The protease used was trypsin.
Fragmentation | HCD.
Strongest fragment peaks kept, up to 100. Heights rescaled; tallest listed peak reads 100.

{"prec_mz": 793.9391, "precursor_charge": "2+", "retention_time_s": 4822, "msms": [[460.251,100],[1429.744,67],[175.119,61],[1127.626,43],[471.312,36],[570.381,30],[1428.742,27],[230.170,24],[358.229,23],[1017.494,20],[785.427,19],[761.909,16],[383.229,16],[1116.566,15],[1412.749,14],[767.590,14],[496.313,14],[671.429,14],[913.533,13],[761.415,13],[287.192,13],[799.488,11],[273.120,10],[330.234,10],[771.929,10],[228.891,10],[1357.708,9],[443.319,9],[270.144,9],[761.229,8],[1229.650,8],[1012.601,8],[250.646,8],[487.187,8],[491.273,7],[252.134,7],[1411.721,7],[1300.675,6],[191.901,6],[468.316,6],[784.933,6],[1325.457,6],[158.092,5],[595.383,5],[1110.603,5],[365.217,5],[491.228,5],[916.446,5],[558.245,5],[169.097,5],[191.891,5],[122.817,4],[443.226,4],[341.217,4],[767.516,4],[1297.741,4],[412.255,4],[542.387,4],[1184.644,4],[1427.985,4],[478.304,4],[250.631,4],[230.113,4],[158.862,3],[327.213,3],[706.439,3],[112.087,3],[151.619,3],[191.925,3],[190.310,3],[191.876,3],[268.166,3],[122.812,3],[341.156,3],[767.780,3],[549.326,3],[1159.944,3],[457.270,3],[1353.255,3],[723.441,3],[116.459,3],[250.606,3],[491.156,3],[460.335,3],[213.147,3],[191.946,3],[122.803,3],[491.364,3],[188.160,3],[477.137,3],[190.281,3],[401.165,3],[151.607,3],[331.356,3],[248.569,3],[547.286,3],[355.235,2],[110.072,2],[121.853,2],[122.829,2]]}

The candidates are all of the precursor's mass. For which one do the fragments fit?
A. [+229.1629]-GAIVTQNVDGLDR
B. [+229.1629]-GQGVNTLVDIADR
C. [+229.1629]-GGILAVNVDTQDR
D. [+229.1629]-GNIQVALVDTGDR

A, which is [+229.1629]-GAIVTQNVDGLDR.

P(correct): 99%
Fragment assignments:
immonium R-NH3	112.087
y1-NH3	158.092
y1	175.119
internal-TQ	230.113
whole tag	230.170
y2-NH3	273.120
b1	287.192
a2	330.234
b2	358.229
internal-DGLD	401.165
y4-NH3	443.226
a3	443.319
y4	460.251
b3	471.312
a4	542.387
b4	570.381
b5	671.429
precursor-H2O^2	784.933
precursor-NH3^2	785.427
b6	799.488
b7	913.533
y8	916.446
b8	1012.601
y9	1017.494
b9-NH3	1110.603
y10	1116.566
b9	1127.626
b10	1184.644
y11	1229.650
b11	1297.741
y12	1300.675
b12	1412.749